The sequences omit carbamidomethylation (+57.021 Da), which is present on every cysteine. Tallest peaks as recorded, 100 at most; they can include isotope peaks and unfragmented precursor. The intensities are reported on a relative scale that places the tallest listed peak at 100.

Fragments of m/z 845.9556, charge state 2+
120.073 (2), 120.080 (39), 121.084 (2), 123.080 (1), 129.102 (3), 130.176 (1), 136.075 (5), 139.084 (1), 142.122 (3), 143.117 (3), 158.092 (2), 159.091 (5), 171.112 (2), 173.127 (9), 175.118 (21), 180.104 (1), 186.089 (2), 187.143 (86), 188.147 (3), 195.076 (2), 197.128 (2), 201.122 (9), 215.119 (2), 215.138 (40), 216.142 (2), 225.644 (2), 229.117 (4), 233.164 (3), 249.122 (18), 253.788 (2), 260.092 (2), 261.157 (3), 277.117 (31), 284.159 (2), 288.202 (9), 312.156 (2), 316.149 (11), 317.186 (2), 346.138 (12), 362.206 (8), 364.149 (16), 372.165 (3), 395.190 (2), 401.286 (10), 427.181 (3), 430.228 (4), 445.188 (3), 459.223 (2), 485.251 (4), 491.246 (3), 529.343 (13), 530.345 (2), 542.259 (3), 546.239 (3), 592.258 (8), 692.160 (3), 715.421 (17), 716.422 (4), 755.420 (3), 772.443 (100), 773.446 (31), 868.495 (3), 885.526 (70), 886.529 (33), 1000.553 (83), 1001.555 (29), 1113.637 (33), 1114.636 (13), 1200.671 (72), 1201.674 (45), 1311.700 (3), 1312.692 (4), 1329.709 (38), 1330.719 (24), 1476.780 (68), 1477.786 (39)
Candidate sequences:
1. TIFESLDIGWQLLR, 90%
Elemental formula: C79H123N19O22; Calculated monoisotopic mass: 1689.9090 Da; Error: -7.3 ppm; Intensity explained: 94%; Bonds covered: 12 of 13; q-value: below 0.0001; Source protein: Vacuolar proton pump subunit B (MEDL_8795, A0A8S3QEM3); Protein positions: 459-472; Species: Mytilus edulis; Precursor neutral mass: 1689.897 Da; Order not shown by the fragments: T1-I2
Peak labels: [(175.118, "y1 +R"), (288.202, "y2 +L"), (401.286, "y3 +L"), (529.343, "y4 +Q"), (715.421, "y5 +W"), (772.443, "y6 +G"), (885.526, "y7 +I"), (1000.553, "y8 +D"), (1113.637, "y9 +L"), (1200.671, "y10 +S"), (1329.709, "y11 +E"), (1476.780, "y12 +F"), (215.138, "b2 +TI"), (362.206, "b3 +F"), (491.246, "b4 +E"), (158.092, "y1-NH3"), (755.420, "y6-NH3"), (868.495, "y7-NH3"), (1311.700, "y11-H2O"), (1312.692, "y11-NH3"), (197.128, "b2-H2O"), (187.143, "a2"), (143.117, "int IG-CO"), (171.112, "int IG"), (173.127, "int SL-CO"), (201.122, "int SL"), (229.117, "int LD"), (233.164, "int IF-CO"), (249.122, "int FE-CO"), (261.157, "int IF"), (277.117, "int FE"), (316.149, "int SLD"), (346.138, "int FES-H2O"), (364.149, "int FES"), (372.165, "int GWQ"), (445.188, "int ESLD"), (485.251, "int IGWQ"), (120.080, "Imm-F"), (159.091, "Imm-W"), (121.084, "Imm-F isotope"), (188.147, "a2 isotope"), (216.142, "b2 isotope"), (530.345, "y4 isotope"), (716.422, "y5 isotope"), (773.446, "y6 isotope"), (886.529, "y7 isotope"), (1001.555, "y8 isotope"), (1114.636, "y9 isotope"), (1201.674, "y10 isotope"), (1330.719, "y11 isotope"), (1477.786, "y12 isotope")]

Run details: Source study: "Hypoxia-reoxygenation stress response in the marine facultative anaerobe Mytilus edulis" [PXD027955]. Organism: Mytilus edulis. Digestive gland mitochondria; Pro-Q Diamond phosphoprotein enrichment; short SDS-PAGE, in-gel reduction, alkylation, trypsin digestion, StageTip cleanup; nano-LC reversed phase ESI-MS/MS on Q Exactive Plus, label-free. Conditions of this sample: material: digestive gland mitochondria; extract: phosphoprotein enrichment; treatment: normoxic control. Proteolysis: trypsin.